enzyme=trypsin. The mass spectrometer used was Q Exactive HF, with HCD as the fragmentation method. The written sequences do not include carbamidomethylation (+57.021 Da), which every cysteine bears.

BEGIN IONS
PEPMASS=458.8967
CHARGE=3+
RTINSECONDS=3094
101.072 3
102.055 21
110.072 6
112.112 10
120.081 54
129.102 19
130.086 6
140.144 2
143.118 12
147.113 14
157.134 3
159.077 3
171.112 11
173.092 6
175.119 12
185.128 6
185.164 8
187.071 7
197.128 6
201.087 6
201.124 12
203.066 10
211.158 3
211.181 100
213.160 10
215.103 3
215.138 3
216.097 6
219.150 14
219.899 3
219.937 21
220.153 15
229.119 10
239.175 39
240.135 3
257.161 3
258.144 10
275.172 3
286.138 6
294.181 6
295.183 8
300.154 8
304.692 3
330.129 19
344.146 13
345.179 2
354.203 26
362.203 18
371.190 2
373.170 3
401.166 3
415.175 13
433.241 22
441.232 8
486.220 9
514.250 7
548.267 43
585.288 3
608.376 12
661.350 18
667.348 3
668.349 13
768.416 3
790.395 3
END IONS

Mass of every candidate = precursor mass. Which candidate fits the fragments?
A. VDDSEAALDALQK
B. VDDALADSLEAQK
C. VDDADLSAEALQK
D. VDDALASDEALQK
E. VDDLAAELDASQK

Answer E: VDDLAAELDASQK. Counting the matched b and y ions gives 4 for A, 8 for B, 5 for C, 8 for D and 11 for E.

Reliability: confident
Annotated peaks: {"548.267": "y5+", "433.241": "y4+", "102.055": "immonium E", "129.102": "y1-H2O+", "330.129": "b3+", "362.203": "y3+", "661.350": "y6+", "147.113": "y1+", "344.146": "DDL internal", "258.144": "y2-NH3+", "300.154": "DLA internal", "514.250": "b5+", "130.086": "y1-NH3+", "173.092": "y3-NH3++", "275.172": "y2+", "215.103": "b2+", "101.072": "immonium Q", "257.161": "y2-H2O+", "585.288": "b6+", "790.395": "y7+", "371.190": "DLAA internal", "345.179": "y3-NH3+"}